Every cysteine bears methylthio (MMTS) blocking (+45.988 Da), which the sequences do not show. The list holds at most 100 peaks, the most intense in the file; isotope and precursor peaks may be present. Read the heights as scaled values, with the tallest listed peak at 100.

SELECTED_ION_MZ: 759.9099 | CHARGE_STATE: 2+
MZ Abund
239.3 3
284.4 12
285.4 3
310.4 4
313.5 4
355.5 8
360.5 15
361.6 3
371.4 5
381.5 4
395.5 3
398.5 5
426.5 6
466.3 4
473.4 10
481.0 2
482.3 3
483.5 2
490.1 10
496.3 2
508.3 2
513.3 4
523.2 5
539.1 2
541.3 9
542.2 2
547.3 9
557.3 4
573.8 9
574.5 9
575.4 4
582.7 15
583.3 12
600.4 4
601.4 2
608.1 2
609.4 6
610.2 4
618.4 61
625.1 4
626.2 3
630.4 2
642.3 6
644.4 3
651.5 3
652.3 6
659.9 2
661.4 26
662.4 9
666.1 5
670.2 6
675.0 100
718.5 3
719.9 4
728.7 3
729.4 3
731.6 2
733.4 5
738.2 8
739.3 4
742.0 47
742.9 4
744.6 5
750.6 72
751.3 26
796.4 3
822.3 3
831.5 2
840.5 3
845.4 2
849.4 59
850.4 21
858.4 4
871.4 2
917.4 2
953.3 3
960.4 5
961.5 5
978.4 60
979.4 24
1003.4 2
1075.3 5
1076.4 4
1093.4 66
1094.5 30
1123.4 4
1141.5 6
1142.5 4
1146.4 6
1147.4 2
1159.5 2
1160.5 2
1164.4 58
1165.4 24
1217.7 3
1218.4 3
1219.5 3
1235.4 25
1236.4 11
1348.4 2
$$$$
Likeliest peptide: GILAADESTSTIGKR 0.99
Theoretical neutral mass: 1517.8049 Da
Explained intensity: 73%
Backbone bonds with an ion: 10 of 14
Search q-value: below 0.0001
Precursor neutral mass: 1517.805 Da
Order taken from the database: G1-I2, S8-T9, G13-R15
Ion assignments:
- y13^2, 675.0
- prec-H2O^2, 750.6
- y10, 1093.4
- y12^2, 618.4
- y9, 978.4
- y8, 849.4
- y11, 1164.4
- y10 isotope, 1094.5
- y6, 661.4
- y12, 1235.4
- y11 isotope, 1165.4
- y9 isotope, 979.4
- y8 isotope, 850.4
- y11^2, 582.7
- b3, 284.4
- y12 isotope, 1236.4
- y4, 473.4
- y9^2, 490.1
- y10^2, 547.3
- b6, 541.3
- y5, 574.5
- y6 isotope, 662.4
- y11-H2O^2, 573.8
- b12-H2O, 1141.5
- y11-H2O, 1146.4
- b7-H2O, 652.3
- b7, 670.2
- y9-NH3, 961.5
- b6-H2O, 523.2
- b9, 858.4
- y5-NH3, 557.3
- y5 isotope, 575.4
- a6, 513.3
- b12-H2O isotope, 1142.5
- y12-H2O, 1217.7
- b9-H2O, 840.5
- y6-NH3, 644.4
- y11-H2O isotope, 1147.4
- y8-H2O, 831.5
- b12, 1159.5
- b6 isotope, 542.2

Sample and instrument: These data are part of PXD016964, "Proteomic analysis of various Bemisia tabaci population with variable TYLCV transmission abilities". Species sampled: Bemisia tabaci. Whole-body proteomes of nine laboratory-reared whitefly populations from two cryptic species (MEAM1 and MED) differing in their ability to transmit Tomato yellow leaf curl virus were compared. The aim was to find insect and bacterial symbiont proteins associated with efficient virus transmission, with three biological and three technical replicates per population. The sample: material: whole adult insects; medium: cotton seedlings. The enzyme used for digestion was trypsin. Measurements were performed with LTQ Orbitrap Velos as the instrument. Fragment masses are of low resolution, good to about 0.5 m/z.